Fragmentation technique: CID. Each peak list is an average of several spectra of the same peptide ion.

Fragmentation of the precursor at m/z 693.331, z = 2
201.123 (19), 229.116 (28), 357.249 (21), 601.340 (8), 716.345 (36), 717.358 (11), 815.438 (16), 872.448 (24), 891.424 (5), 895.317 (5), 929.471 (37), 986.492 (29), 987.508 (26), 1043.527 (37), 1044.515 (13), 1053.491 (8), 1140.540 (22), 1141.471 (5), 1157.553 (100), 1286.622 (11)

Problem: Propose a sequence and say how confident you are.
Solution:
1) VENGGGGVDDEPLK [confident]

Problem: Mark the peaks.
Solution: y3 +PLK 357.249, y5 +DE 601.340, y6 +D 716.345, y7 +V 815.438, y8 +G 872.448, y9 +G 929.471, y10 +G 986.492, y11 +G 1043.527, y12 +N 1157.553, y13 +E 1286.622, b2 +VE 229.116, y12-NH3 1140.540, a2 201.123, y6+i 717.358, y10+i 987.508, y11+i 1044.515

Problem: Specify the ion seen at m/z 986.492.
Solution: m/z 986.492 is y10: the last 10 residues (GGGVDDEPLK), charge 1+.

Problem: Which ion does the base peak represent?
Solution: m/z 1157.553, ion y12, the last 12 residues (NGGGGVDDEPLK), charge 1+.

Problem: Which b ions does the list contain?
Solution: b2.

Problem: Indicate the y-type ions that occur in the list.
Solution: y3, y5, y6, y7, y8, y9, y10, y11, y12 and y13.